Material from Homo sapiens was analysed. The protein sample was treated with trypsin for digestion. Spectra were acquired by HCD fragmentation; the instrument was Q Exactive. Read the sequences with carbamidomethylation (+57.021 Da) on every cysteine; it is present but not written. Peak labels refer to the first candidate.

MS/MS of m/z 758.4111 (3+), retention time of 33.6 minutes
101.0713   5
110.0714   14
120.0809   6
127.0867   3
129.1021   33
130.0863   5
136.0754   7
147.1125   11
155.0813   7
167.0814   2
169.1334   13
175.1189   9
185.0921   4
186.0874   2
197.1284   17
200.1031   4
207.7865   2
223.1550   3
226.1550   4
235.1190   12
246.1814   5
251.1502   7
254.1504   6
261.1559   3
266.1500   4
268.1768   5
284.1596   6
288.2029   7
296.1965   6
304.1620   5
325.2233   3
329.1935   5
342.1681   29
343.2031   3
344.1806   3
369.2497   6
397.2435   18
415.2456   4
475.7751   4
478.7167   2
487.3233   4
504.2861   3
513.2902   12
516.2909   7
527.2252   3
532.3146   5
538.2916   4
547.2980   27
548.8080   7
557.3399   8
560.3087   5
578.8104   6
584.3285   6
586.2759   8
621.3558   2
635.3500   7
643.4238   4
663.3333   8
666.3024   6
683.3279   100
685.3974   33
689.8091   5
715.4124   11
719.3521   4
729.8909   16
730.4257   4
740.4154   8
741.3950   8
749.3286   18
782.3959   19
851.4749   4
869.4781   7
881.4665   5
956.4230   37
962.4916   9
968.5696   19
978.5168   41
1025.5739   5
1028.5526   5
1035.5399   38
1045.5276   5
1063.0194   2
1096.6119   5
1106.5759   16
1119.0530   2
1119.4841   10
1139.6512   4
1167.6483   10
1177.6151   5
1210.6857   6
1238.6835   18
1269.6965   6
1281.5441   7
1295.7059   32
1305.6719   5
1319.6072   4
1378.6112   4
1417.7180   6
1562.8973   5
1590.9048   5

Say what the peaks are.
* 175.1189 = y1
* 329.1935 = y3
* 586.2759 = y5
* 683.3279 = y6
* 342.1681 = y6²⁺
* 782.3959 = y7
* 881.4665 = y8
* 978.5168 = y9
* 1035.5399 = y10
* 1106.5759 = y11
* 1177.6151 = y12
* 1305.6719 = y14
* 557.3399 = b5
* 685.3974 = b6
* 343.2031 = b6²⁺
* 869.4781 = b8
* 1025.5739 = b10
* 513.2902 = b10²⁺
* 1096.6119 = b11
* 548.8080 = b11²⁺
* 1167.6483 = b12
* 584.3285 = b12²⁺
* 1238.6835 = b13
* 1295.7059 = b14
* 1590.9048 = b17
* 666.3024 = y6-NH3
* 851.4749 = b8-H2O
* 475.7751 = b9-H2O²⁺
* 504.2861 = b10-H2O²⁺
* 1139.6512 = a12
* 1210.6857 = a13
* 1562.8973 = a17
* 127.0867 = int(GP-CO)
* 155.0813 = int(GP)
* 167.0814 = int(PS-H2O)
* 169.1334 = int(PV-CO)
* 185.0921 = int(PS)
* 197.1284 = int(PV)
* 200.1031 = int(GAA)
* 254.1504 = int(GPV)
* 266.1500 = int(PSV-H2O)
* 284.1596 = int(PSV)
* 296.1965 = int(PVV)
* 101.0713 = Q immonium

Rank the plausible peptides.
  TRTVVQPSVGAAAGPVVPPCPGR 0.99

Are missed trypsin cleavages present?
After R2; 1 in total.

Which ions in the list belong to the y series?
y1, y3, y5, y6, y7, y8, y9, y10, y11, y12 and y14.